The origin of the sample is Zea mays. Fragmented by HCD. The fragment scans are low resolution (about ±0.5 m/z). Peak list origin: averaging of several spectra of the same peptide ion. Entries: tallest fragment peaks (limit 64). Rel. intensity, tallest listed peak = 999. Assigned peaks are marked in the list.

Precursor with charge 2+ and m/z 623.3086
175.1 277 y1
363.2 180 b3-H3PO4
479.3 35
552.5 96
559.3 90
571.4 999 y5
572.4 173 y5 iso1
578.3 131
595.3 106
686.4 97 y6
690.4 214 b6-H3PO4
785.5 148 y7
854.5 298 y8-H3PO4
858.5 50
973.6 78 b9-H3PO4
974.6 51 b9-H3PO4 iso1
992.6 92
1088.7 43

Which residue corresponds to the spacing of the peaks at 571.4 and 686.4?
A gap of 115.0 fits aspartate (D), residue mass 115.0.

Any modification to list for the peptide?
Yes. Mods: phosphorylation on S3.

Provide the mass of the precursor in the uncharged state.
Mass (neutral) 1244.603 Da, computed as (m/z − 1.00728) × 2.

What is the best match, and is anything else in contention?
1. RHS[Phospho]VDIPVSR 98%

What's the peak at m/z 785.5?
m/z 785.5 is y7: the last 7 residues (VDIPVSR), charge 1+.